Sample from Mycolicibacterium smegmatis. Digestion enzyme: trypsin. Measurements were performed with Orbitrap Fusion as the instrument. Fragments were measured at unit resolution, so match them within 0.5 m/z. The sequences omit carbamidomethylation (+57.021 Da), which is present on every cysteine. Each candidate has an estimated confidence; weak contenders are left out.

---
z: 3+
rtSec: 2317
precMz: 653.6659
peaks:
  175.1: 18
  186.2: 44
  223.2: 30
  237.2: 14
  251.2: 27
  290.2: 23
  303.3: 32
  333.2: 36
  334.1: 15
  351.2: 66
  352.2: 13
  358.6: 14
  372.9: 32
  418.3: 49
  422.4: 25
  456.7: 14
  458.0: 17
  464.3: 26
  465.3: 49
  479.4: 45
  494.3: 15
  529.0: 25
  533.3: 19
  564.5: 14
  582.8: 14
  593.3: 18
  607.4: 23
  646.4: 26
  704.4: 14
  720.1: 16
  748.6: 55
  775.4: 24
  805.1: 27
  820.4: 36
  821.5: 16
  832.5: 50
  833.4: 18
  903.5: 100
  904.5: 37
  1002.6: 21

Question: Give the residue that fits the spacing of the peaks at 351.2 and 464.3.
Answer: The peaks are 113.1 apart, matching leucine or isoleucine (L/I) with residue mass 113.1.

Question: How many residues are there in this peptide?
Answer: Its length is 17 residues.

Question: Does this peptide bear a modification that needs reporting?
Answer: No, none to report.

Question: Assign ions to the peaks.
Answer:
303.3,y2
418.3,y3
533.3,y4
646.4,y5
832.5,y6
903.5,y7
1002.6,y8
720.1,y12(2+)
748.6,y13(2+)
805.1,y14(2+)
582.8,y15(3+)
351.2,b3
464.3,b4
820.4,b8
479.4,b9(2+)
529.0,b10(2+)
564.5,b11(2+)
333.2,b3-H2O
186.2,a2
352.2,b3 M+1
821.5,b8 M+1
833.4,y6 M+1
904.5,y7 M+1

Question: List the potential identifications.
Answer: NVHIGPSDHVAWLDDRK [almost certain, 99%]

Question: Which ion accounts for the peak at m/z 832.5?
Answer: m/z 832.5 is labelled y6, which refers to the last 6 residues (WLDDRK), charge 1+.